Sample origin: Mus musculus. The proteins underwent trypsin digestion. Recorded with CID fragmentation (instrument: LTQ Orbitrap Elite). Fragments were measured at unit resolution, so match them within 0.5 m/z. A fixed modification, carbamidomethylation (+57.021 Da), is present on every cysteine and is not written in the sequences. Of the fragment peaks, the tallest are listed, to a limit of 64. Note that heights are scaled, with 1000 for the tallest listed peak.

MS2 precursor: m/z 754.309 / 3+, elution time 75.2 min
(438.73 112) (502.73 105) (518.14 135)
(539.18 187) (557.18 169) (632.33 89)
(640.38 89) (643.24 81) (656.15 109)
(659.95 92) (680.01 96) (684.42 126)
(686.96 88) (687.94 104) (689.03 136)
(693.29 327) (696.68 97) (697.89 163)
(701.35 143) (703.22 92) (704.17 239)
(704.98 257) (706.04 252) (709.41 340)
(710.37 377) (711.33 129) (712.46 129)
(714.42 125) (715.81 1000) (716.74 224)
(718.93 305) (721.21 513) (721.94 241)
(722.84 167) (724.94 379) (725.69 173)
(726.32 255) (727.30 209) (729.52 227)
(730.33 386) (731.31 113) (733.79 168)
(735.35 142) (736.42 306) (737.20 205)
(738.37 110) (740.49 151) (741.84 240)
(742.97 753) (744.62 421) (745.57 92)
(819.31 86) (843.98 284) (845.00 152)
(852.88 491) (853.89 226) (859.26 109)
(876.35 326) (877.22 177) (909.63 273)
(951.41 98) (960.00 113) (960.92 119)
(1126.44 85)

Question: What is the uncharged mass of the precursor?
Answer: 2259.905 Da, calculated as (m/z − 1.00728) × 3.

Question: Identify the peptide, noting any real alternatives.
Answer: DNLTLWTS(ph)DMQGDGEEQNK
Match confidence: 85%
Alternatives: DNLTLWT(ph)SDMQGDGEEQNK (15%)
Localization is not certain.

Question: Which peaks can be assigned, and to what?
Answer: 502.73 = y9++; 518.14 = y4; 557.18 = b5; 693.29 = b11++; 704.17 = y6; 709.41 = y12++; 730.33 = b13-H3PO4++; 742.97 = b6; 819.31 = y7; 852.88 = y14++; 876.35 = y8; 877.22 = y8 13C; 960.00 = y16++

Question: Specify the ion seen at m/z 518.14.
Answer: The signal at m/z 518.14 is annotated y4: the last 4 residues (EQNK), charge 1+.

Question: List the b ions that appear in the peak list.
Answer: b5, b6 and b11.